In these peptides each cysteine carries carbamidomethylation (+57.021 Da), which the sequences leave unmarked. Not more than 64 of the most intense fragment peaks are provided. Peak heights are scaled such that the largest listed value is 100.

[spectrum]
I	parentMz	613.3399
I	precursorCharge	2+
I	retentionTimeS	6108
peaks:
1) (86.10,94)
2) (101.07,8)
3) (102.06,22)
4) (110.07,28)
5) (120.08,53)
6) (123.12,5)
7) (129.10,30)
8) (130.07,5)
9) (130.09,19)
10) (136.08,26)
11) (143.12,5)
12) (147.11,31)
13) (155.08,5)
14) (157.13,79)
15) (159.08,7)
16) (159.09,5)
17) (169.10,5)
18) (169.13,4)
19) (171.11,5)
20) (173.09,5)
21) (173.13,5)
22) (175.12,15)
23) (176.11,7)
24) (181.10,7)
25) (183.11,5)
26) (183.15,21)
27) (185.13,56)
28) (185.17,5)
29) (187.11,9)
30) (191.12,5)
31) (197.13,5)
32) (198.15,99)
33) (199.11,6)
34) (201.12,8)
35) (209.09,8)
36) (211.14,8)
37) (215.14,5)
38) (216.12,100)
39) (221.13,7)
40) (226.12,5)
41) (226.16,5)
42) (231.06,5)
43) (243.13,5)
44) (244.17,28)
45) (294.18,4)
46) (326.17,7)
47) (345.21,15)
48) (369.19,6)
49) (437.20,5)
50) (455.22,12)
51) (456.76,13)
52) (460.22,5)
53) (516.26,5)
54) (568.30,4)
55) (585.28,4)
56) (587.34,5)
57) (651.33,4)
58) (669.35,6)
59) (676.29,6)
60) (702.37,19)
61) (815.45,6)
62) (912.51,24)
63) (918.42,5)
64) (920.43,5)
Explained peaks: y1 +K at 147.11 | y2 +P at 244.17 | y3 +T at 345.21 | y5 +EI at 587.34 | y6 +D at 702.37 | y7 +I at 815.45 | y8 +P at 912.51 | y8 2+ at 456.76 | b2 +AL at 185.13 | y1-H2O at 129.10 | y1-NH3 at 130.09 | y2-H2O at 226.16 | a2 at 157.13 | internal PID at 326.17 | internal EPID at 455.22 | internal PIDEI at 568.30 | internal PIDEIT at 669.35 | immonium L/I at 86.10 | immonium E at 102.06
Call: ALEPIDEITPK
Match confidence: 0.99
Molecular formula: C55H92N12O19 | Matched intensity: 46% | Bonds covered: 8 of 10 | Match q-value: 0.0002 | Neutral mass: 1224.665 Da | Stretches of unproven order: A1-L2, E7-I8

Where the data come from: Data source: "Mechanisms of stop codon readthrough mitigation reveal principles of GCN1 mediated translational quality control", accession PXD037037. The study covers Caenorhabditis elegans and Homo sapiens. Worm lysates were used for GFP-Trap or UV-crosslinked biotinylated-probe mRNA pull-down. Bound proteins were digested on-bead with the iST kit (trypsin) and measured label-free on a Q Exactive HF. The protease here was trypsin. The instrument in this experiment was Q Exactive HF; ions were fragmented by HCD.